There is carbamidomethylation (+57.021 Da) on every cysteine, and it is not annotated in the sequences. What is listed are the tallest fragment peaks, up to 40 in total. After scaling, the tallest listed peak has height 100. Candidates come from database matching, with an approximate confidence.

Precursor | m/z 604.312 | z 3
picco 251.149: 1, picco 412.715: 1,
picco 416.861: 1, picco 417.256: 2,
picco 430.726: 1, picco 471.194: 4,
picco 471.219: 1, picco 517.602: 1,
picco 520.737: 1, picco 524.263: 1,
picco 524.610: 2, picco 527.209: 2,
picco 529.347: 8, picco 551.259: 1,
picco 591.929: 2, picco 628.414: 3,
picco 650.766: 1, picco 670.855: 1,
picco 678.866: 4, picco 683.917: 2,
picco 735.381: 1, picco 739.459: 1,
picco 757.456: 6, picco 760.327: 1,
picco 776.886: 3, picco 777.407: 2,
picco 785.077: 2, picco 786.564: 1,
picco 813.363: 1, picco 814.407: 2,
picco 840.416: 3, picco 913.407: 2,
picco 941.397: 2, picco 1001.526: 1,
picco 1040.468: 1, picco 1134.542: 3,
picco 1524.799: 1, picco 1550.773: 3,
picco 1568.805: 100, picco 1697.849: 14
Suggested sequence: IEPDRAQEDEVLQLR
Certainty: 99%
PTMs: none
Theoretical neutral mass: 1809.9221 Da
Share of listed intensity explained: 72%
Protein: Periplakin (Ppl, Q9R269)
Identified fragments:
- 529.347: y4
- 628.414: y5
- 678.866: y11^2
- 757.456: y6
- 840.416: y14-H2O^2
- 1001.526: y8
- 1568.805: y13
- 1697.849: y14

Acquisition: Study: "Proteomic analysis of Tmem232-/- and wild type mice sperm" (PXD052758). The origin of the sample is Mus musculus. Experimental condition: material: sperm from caudal epididymis; time: 8 weeks old; multiplexed genotypes: Tmem232 knockout and wild type. The protease used was trypsin. Instrument: timsTOF Pro. Where isotope peaks gave a fragment's charge, it was converted to its singly charged m/z.